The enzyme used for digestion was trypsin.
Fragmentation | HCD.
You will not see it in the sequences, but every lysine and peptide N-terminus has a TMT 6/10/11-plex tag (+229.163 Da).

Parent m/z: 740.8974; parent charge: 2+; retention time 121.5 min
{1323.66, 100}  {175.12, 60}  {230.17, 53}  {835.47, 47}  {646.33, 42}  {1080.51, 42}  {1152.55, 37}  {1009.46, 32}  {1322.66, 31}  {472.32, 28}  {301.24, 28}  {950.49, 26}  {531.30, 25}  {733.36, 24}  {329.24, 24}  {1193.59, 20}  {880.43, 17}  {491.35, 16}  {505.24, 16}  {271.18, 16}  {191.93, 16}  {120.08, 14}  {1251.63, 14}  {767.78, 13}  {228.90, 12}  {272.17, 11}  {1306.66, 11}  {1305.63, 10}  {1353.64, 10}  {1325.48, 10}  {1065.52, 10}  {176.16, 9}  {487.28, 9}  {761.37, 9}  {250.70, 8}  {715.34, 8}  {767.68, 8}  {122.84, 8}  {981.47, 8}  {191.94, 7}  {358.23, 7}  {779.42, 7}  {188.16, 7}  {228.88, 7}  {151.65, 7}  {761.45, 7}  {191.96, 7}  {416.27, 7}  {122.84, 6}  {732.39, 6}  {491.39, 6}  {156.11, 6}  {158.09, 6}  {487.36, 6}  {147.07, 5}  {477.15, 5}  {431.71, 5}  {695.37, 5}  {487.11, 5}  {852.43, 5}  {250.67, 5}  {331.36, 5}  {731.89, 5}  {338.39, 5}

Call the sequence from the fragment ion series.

A neutral mass of 1479.780 Da follows from the precursor at m/z 740.8974 with charge 2+.

Here is the y series, read from the C-terminus and starting from water plus a proton (19.018):
y1 175.12: +156.10 = R
y ion 472.32: +297.20 = residues not identified by this step
y ion 835.47: +363.15 = residues not identified by this step
y ion 950.49: +115.02 = D
y ion 1065.52: +115.03 = D
y ion 1152.55: +87.03 = S
Whole peptide (MH+) minus the last y ion: 328.24 = V with the terminal +229.16

Reading from the N-terminal end, the b series starts at a proton (1.007):
b1 329.24: +328.23 = V with the terminal +229.16
b2 416.27: +87.03 = S
b3 531.30: +115.03 = D
b4 646.33: +115.03 = D
b5 733.36: +87.03 = S
b6 880.43: +147.07 = F
b7 1009.46: +129.03 = E
b8 1080.51: +71.05 = A
b9 1193.59: +113.08 = L/I
b10 1306.66: +113.07 = L/I
From the end of the b ladder to the whole peptide (MH+, less water): 156.12 = R

The assignment is VSDDSFEALIR, and calculation gives its mass as 1479.777 Da. These steps cannot tell L from I.

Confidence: 99%
Assignments:
120.08	Imm-F
158.09	y1-NH3
175.12	y1
230.17	cleaved tag
271.18	y2-NH3
301.24	a1
329.24	b1
416.27	b2
472.32	y4
531.30	b3
646.33	b4
715.34	b5-H2O
731.89	parent-H2O++
732.39	parent-H2O++ iso1
733.36	b5
835.47	y7
852.43	a6
880.43	b6
950.49	y8
981.47	a7
1009.46	b7
1065.52	y9
1080.51	b8
1152.55	y10
1193.59	b9
1306.66	b10